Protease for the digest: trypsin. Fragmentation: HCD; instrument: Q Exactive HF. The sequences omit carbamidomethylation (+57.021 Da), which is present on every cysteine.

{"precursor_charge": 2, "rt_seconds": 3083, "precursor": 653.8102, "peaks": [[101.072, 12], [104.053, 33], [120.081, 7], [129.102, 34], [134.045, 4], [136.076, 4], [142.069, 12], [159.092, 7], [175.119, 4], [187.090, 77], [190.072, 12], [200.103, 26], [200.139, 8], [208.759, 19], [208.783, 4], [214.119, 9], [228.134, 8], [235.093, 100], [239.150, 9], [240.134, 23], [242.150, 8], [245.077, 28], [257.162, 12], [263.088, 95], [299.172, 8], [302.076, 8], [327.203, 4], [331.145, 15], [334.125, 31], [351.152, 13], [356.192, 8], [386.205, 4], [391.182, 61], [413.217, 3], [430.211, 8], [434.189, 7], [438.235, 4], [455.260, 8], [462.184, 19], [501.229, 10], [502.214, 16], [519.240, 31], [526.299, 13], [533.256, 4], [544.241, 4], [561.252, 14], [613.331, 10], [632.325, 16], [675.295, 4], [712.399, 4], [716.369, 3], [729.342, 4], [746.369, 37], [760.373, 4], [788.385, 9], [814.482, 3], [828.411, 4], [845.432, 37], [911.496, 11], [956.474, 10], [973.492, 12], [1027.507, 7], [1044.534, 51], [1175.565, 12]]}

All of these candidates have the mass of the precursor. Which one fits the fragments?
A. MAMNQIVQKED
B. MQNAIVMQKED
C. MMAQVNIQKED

Answer C: MMAQVNIQKED.

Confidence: 99%
Peak annotations:
235.093	a2
263.088	b2
391.182	y3
1044.534	b9
746.369	y6
845.432	y7
104.053	Imm-M
334.125	b3
519.240	y4
245.077	b2-H2O
200.103	int AQ
462.184	b4
632.325	y5
502.214	y4-NH3
331.145	int MAQ
561.252	b5
257.162	int QK
1175.565	y10
101.072	Imm-Q
973.492	y8
956.474	y8-NH3
501.229	y4-H2O
214.119	int VN
788.385	b7
200.139	int QV-CO
356.192	int NIQ
299.172	int AQV
455.260	int QVNI
242.150	int IQ
228.134	int QV
430.211	int MAQV
434.189	a4
1027.507	b9-NH3
134.045	y1
327.203	int VNI
828.411	y7-NH3
729.342	y6-NH3
533.256	a5
675.295	b6
386.205	int QKE
413.217	int AQVN